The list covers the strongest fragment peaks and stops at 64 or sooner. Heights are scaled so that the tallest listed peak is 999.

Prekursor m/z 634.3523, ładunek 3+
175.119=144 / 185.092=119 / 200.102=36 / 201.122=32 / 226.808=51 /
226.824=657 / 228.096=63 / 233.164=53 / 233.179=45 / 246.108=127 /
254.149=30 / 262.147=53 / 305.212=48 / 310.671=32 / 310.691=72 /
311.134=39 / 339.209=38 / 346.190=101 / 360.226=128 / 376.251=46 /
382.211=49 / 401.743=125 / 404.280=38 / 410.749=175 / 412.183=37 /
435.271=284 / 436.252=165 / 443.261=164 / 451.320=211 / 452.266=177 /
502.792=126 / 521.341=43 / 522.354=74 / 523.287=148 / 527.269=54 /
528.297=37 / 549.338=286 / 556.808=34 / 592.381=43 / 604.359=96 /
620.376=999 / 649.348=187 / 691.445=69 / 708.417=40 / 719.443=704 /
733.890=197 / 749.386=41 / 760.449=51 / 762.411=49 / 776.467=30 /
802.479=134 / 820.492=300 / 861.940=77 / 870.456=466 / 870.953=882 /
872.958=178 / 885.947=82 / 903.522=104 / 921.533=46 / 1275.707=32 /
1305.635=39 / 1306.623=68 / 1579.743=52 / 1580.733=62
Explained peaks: -
ID: not identified
Measured neutral mass: 1900.035 Da

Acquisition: Protease used: trypsin. Instrument: Orbitrap Fusion Lumos.